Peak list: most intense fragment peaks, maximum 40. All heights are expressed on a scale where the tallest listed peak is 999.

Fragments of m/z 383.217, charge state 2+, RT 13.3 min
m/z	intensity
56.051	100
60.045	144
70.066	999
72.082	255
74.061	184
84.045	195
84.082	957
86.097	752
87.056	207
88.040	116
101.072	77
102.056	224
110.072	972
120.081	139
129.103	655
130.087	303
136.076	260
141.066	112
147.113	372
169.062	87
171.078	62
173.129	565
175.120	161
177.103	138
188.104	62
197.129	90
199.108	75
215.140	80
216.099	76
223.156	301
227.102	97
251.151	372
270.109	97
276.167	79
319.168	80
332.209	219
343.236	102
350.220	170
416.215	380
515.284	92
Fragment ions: P immonium = 70.07; V immonium = 72.08; K-NH3 immonium = 84.08; L/I immonium = 86.10; D immonium = 88.04; H immonium = 110.07; y1-H2O = 129.10; y1-NH3 = 130.09; y1 = 147.11; int. VP = 197.13; a2 = 223.16; b2 = 251.15; int. PGD = 270.11; b3-H2O = 332.21; b3 = 350.22; y4 = 416.22; y5 = 515.28
Interpretation: HLVPGDK, probability 95%
Formula: C34H56N10O10
Intensity explained: 68%
Bond coverage: 3 of 6
Neutral mass: 764.419 Da

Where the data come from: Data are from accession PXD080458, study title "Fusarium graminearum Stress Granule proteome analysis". Sample species: Fusarium graminearum. The sample was digested using trypsin. Measurements were performed with Q Exactive as the instrument.